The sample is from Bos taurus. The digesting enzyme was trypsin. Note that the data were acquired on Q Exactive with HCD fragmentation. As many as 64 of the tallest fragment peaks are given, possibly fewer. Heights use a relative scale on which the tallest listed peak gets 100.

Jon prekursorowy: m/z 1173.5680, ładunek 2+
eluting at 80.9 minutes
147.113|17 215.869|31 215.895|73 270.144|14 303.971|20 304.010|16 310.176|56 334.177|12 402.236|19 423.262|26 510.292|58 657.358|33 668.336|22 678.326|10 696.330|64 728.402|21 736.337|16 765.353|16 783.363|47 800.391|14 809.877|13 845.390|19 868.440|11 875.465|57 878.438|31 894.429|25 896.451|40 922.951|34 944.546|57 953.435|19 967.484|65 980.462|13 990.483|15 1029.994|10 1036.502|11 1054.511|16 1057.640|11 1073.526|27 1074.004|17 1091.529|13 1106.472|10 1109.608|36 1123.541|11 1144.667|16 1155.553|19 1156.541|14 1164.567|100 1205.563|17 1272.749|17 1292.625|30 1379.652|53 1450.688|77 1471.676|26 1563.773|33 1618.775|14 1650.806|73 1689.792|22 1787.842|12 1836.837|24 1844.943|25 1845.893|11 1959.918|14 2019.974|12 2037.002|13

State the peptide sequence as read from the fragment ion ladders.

The precursor m/z of 1173.5680 at charge 2+ translates to a neutral mass of 2345.121 Da.

y ladder, read from the C-terminal end, beginning with water plus a proton (19.018):
y1 147.113: +128.095 = K
y2 310.176: +163.063 = Y
y3 423.262: +113.086 = L/I
y4 510.292: +87.030 = S
y5 657.358: +147.066 = F
y6 728.402: +71.044 = A
y7 875.465: +147.063 = F
y8 990.483: +115.018 = D
y9 1091.529: +101.046 = T
y10 1205.563: +114.034 = N
y ion 1787.842: +582.279 = an unresolved gap
Gap from the last y ion to MH+: 558.29 = an unresolved gap

Reading from the N-terminal end, the b series starts at a proton (1.007):
b ion 696.330: +695.323 = an unresolved gap
b ion 783.363: +87.033 = S
b ion 896.451: +113.088 = L/I
b ion 967.484: +71.033 = A
b ion 1054.511: +87.027 = S
b ion 1471.676: +417.165 = an unresolved gap
b ion 1689.792: +218.116 = a gap that fits A + F (order open)

From b 696.330, y 1787.842 and the neutral mass: 137.04 = H
From b 1054.511, y 1205.563 and the neutral mass: 87.06 = S

Sequence with mass gaps: [558.29 Da]HSLASSNTDFAFSLYK. I and L are not distinguished.

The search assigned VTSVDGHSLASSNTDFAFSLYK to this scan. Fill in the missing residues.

VTSVDG weighs 558.265, for the gap of 558.29.
The whole peptide comes to 2345.118 Da, against 2345.121 measured.

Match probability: 0.99
Assigned peaks:
  147.113 y1+
  310.176 y2+
  423.262 y3+
  510.292 y4+
  657.358 y5+
  728.402 y6+
  875.465 y7+
  990.483 y8+
  1091.529 y9+
  1205.563 y10+
  1292.625 y11+
  1379.652 y12+
  1450.688 y13+
  1563.773 y14+
  1650.806 y15+
  1787.842 y16+
  894.429 y16++
  922.951 y17++
  1959.918 y18+
  980.462 y18++
  1029.994 y19++
  1073.526 y20++
  696.330 b7+
  783.363 b8+
  896.451 b9+
  967.484 b10+
  1054.511 b11+
  1471.676 b15+
  736.337 b15++
  809.877 b16++
  1689.792 b17+
  845.390 b17++
  1836.837 b18+
  270.144 b3-H2O+
  678.326 b7-H2O+
  765.353 b8-H2O+
  878.438 b9-H2O+
  1036.502 b11-H2O+
  1123.541 b12-H2O+
  953.435 b19-H2O++
  668.336 a7+
  1164.567 precursor-H2O++